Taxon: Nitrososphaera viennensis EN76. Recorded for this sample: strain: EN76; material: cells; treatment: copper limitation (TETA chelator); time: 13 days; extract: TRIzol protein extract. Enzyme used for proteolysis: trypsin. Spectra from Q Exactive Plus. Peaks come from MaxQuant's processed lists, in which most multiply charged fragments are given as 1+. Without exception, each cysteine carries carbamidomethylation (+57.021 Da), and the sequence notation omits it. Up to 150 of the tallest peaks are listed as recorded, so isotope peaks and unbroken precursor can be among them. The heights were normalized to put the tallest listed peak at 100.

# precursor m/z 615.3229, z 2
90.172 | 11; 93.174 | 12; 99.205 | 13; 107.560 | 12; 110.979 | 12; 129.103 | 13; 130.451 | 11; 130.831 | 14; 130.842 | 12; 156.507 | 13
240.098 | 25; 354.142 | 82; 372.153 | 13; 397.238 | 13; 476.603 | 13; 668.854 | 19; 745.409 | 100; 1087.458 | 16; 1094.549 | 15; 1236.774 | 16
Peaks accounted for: y7 (745.409), b3 +EQN (372.153), y1-H2O (129.103), b2-H2O (240.098), b3-H2O (354.142)
Plausible peptides:
* EQNIPISTEAK, probability 0.60